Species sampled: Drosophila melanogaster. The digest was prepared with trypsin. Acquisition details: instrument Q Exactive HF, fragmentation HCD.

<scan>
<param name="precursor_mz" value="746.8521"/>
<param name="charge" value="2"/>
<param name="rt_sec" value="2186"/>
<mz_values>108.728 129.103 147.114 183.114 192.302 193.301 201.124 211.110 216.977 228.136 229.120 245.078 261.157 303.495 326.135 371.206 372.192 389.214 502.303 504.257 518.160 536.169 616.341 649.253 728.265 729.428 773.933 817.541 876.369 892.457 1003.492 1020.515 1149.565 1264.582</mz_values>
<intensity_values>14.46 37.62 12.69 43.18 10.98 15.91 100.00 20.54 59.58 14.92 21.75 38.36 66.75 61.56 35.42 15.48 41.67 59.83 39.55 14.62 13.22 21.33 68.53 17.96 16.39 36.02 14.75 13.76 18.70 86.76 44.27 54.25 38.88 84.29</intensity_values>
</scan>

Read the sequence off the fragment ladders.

From precursor m/z 746.8521 and charge 2+, the neutral mass comes to 1491.690 Da.

In the y series, reading runs from the C-terminus and begins at water plus a proton (19.018):
y1 147.114: +128.096 = K
y2 261.157: +114.043 = N
y3 389.214: +128.057 = Q
y4 502.303: +113.089 = L/I
y5 616.341: +114.038 = N
y6 729.428: +113.087 = L/I
y7 892.457: +163.029 = M(+31.99)
y8 1020.515: +128.058 = Q
y9 1149.565: +129.050 = E
y10 1264.582: +115.017 = D
Remaining mass between the last y ion and MH+: 228.11 = a gap (could be D + L/I, or E + V, in either order)

Combined: (228.11 Da)DEQM(diox)LNLQNK. These steps give only the mass of each gap. Leu and Ile weigh the same, so both are written L.

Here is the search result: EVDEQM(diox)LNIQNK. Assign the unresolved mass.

The gap of 228.11 is EV, calculated 228.111.
The peptide's calculated mass is 1491.688 Da.

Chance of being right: 0.90
Interpreted peaks:
| m/z | ion |
|---|---|
| 147.114 | y1 |
| 261.157 | y2 |
| 389.214 | y3 |
| 502.303 | y4 |
| 616.341 | y5 |
| 729.428 | y6 |
| 892.457 | y7 |
| 1020.515 | y8 |
| 1149.565 | y9 |
| 1264.582 | y10 |
| 229.120 | b2 |
| 129.103 | y1-H2O |
| 371.206 | y3-H2O |
| 372.192 | y3-NH3 |
| 1003.492 | y8-NH3 |
| 211.110 | b2-H2O |
| 326.135 | b3-H2O |
| 201.124 | a2 |
| 228.136 | internal-LN |
| 245.078 | internal-DE |
| 536.169 | internal-DEQM(diox) |